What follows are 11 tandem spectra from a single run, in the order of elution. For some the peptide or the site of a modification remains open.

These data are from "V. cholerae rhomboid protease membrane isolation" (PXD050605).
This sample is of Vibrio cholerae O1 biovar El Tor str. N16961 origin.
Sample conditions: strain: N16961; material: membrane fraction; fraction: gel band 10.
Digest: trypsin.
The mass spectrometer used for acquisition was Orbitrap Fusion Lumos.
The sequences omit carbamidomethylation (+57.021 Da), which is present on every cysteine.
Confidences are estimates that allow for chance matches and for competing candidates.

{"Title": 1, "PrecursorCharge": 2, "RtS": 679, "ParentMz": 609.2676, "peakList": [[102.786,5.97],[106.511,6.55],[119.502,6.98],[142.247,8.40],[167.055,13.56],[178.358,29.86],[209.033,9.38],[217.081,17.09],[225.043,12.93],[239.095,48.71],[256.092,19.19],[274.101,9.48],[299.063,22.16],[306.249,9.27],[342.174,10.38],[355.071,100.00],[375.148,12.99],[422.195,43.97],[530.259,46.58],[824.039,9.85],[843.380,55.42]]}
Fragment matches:
256.092	b3-H2O
274.101	b3
375.148	b4
422.195	y8++
530.259	y5
843.380	y8
Ranking:
#1 GTDTPSEPKDNG 0.90
Precursor mass error: -0.1 ppm
Source protein: DUF2897 domain-containing protein (VC_2154, Q9KQ50)
Order not shown by the fragments: G1-D3, P5-E7, P8-G12

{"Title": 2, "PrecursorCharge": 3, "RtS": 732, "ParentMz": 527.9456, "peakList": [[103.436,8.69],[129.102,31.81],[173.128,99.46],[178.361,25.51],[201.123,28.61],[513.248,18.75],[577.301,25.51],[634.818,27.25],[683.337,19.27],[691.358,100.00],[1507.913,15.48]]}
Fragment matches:
129.102	y1-H2O
173.128	a2
201.123	b2
513.248	y8++
577.301	y9++
634.818	y10++
691.358	y11++
Ranking:
#1 TVIDKHQVQQEEK 0.90
Precursor mass error: -0.5 ppm
Source protein: histidine kinase (VC_1085, Q9KT20)
Order not shown by the fragments: T1-V2, H6-K13

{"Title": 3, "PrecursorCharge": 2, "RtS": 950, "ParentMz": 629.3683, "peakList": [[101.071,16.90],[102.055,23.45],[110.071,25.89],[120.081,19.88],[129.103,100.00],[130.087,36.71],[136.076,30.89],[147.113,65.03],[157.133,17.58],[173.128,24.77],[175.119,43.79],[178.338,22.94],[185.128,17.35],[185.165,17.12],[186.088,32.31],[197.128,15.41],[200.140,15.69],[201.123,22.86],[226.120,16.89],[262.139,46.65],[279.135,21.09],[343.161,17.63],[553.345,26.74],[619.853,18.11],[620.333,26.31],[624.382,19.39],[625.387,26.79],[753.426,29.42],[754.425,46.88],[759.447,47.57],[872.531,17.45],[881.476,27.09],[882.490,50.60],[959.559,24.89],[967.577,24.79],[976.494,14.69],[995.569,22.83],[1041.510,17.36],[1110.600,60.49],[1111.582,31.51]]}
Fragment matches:
175.119	y1
186.088	b2
759.447	y7
872.531	y8
959.559	y9
Ranking:
#1 ANLSLGVVSNKR 0.90
Precursor mass error: +1.6 ppm
Source protein: GGDEF domain-containing protein (VC_A1082, Q9KKM1)
Order not shown by the fragments: A1-N2, G6-K11

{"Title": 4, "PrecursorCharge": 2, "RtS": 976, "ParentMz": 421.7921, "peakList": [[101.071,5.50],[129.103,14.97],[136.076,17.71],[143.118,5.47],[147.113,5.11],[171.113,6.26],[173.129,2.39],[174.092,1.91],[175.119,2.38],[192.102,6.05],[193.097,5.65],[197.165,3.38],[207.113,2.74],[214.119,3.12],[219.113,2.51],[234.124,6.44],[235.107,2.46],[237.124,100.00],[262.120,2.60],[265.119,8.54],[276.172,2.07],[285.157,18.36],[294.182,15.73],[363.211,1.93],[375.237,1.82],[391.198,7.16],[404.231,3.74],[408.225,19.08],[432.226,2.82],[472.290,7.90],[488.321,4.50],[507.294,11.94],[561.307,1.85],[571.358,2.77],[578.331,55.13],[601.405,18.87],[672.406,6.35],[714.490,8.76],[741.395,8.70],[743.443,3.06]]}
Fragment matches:
175.119	y1
375.237	y3
488.321	y4
601.405	y5
714.490	y6
Ranking:
#1 KILLISR 0.90
Precursor mass error: -6.3 ppm
Source protein: Anti-sigma F factor antagonist, putative (VC_A1087, Q9KKL6)
Order not shown by the fragments: I5-S6
Further peaks fit a co-eluting peptide: TYAVNFK (2+, m/z 421.72): y1 147.113, b2 265.119, y2 294.182, y3 408.225, y4 507.294, y5 578.331, y6 741.395

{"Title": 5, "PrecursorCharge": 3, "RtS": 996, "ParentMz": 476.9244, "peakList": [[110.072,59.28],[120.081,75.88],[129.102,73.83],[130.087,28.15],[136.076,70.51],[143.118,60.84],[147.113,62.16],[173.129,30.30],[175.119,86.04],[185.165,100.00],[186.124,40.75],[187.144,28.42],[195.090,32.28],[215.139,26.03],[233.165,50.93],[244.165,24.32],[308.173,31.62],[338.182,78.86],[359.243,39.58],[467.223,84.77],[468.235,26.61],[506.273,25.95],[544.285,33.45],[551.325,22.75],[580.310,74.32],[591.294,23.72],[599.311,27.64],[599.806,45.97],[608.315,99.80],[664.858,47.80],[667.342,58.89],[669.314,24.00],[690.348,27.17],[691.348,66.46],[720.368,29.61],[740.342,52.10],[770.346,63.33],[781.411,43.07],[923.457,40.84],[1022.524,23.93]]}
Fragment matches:
110.072	imm H
136.076	imm Y
175.119	y1
185.165	a2
308.173	int(IGH)
338.182	y2
467.223	y3
580.310	y4
599.806	y11-H2O++
667.342	y5
720.368	y6-H2O
923.457	y8
1022.524	y9
Ranking:
#1 VIGHVANASLEYR 0.99
Precursor mass error: -0.5 ppm
Source protein: ATP synthase gamma chain (atpG, Q9KNH4)
Order not shown by the fragments: V1-H4, A6-A8

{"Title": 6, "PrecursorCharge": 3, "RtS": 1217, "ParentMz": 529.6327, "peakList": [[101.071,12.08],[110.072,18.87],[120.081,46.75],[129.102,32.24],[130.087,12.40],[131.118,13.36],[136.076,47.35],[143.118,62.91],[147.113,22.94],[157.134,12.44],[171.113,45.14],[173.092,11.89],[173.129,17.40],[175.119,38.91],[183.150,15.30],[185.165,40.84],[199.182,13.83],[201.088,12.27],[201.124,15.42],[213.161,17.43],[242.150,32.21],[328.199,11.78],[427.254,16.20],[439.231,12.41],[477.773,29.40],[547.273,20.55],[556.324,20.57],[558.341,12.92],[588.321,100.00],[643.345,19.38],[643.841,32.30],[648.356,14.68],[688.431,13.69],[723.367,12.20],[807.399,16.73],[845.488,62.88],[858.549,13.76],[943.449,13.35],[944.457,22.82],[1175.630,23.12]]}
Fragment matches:
101.071	imm Q
129.102	y1-H2O
130.087	y1-NH3
143.118	a2
147.113	y1
171.113	b2
556.324	y10-CH4SO++
588.321	y10++
643.345	y11-H2O++
643.841	y11-NH3++
1175.630	y10
Ranking:
#1 AVIQPLDTIKDVM(+15.99)K 0.60
#2 something else 0.40

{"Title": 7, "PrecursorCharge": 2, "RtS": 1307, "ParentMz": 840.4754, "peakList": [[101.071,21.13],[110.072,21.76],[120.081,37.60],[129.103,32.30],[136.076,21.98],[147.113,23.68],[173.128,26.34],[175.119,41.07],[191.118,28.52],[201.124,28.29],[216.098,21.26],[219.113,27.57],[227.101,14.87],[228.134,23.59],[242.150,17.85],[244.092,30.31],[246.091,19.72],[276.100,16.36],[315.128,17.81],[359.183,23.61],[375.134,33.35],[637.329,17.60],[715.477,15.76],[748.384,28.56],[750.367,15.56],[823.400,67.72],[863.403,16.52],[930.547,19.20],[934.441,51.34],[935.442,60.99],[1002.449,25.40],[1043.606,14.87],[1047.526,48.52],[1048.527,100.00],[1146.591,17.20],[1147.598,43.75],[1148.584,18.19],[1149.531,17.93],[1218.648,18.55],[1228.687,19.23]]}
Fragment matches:
101.071	imm Q
175.119	y1
637.329	b6
930.547	y8
1043.606	y9
1228.687	y11
Ranking:
#1 (-17.03)-QVIQGQLNKLDVVSR 0.90
Precursor mass error: -0.2 ppm
Source protein: Ubiquinone biosynthesis accessory factor UbiK (ubiK, Q9KVI3)
Order not shown by the fragments: Q1-Q4, G5-Q6, N8-S14
Further peaks fit a co-eluting peptide: AFAGDAVIADNAAVMSR (2+, m/z 839.92): b2 219.113, y8 863.403, y9 934.441, y10 1047.526, y11 1146.591

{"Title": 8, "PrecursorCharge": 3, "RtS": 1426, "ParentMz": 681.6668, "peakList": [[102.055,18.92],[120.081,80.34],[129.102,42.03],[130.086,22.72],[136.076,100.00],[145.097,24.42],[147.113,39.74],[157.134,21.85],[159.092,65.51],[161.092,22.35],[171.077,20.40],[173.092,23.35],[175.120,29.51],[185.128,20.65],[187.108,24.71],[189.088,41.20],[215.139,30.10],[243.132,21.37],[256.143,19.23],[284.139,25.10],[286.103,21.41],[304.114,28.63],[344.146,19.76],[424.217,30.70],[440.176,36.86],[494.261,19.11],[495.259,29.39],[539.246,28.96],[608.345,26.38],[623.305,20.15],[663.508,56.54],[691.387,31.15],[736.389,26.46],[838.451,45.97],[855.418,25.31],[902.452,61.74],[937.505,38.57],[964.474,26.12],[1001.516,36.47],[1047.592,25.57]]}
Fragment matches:
102.055	imm E
120.081	imm F
129.102	y1-H2O
130.086	y1-NH3
136.076	imm Y
147.113	y1
157.134	int(IA-CO)
159.092	imm W
161.092	a2
171.077	b2-H2O
185.128	int(IA)
189.088	b2
284.139	int(PW)
286.103	b3-H2O
304.114	b3
344.146	int(DVE)
424.217	y4
495.259	y5
608.345	y6
838.451	y8-CH4SO
902.452	y8
1001.516	y9
Ranking:
#1 STDVEINPWVFM(+15.99)IAGGYK 0.90
Precursor mass error: -1.6 ppm
Source protein: Outer membrane protein W (ompW, P17266)
Order not shown by the fragments: S1-T2, V4-W9, F11-M12, G15-Y17

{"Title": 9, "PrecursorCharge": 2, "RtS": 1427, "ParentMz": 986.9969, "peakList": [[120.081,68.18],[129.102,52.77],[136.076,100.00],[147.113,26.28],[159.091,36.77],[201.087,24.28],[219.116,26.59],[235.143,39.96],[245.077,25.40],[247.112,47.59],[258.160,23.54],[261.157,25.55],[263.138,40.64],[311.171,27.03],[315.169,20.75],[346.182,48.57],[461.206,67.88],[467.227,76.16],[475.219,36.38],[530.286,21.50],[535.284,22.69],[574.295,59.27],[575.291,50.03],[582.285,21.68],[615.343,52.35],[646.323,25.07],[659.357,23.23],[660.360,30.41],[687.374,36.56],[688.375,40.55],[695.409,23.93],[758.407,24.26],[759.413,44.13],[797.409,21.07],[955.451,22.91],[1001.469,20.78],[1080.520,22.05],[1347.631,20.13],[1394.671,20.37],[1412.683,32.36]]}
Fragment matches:
120.081	imm F
129.102	y1-H2O
147.113	y1
261.157	y2
467.227	b5
1080.520	y10
Ranking:
#1 (-17.03)-QLANGIAELSFCAPASVNK 0.90
Precursor mass error: +3.5 ppm
Source protein: Fatty acid oxidation complex subunit alpha (fadB, Q9KNI1)
Order not shown by the fragments: Q1-G5, I6-L9, S10-V17

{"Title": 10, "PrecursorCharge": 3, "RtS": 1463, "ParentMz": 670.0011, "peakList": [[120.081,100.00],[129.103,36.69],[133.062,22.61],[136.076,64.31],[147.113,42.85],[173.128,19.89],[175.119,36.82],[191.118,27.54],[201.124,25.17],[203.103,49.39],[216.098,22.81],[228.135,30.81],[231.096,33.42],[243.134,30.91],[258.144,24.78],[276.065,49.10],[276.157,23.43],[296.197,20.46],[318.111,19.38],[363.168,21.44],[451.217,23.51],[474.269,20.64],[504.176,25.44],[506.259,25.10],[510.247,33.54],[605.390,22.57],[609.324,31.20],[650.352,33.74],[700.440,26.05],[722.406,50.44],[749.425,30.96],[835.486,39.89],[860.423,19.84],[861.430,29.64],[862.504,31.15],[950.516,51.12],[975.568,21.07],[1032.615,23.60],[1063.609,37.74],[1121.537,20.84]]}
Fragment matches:
129.103	y1-H2O
136.076	imm Y
147.113	y1
203.103	a2
231.096	b2
749.425	y14-H2O++
Ranking:
#1 TEM(+15.99)DAIIAYLQSLGHAMK 0.30
#2 TEMDAIIAYLQSLGHAM(+15.99)K 0.20
#3 WDARQLESCINEFLVK 0.05
#4 something else 0.45

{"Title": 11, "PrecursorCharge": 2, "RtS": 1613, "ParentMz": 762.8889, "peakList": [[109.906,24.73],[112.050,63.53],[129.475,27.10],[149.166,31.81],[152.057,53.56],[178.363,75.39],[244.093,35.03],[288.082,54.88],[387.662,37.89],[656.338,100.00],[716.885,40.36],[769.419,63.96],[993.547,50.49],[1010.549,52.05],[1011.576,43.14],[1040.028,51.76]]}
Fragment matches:
288.082	b3
656.338	y6
769.419	y7
993.547	y9-NH3
1010.549	y9
Ranking:
#1 DGDQVQLIGFGTFK 0.90
Precursor mass error: +0.8 ppm
Source protein: DNA-binding protein HU-alpha (hupA, Q9KV83)
Order not shown by the fragments: D1-D3, Q4-V5, Q6-L7, G9-K14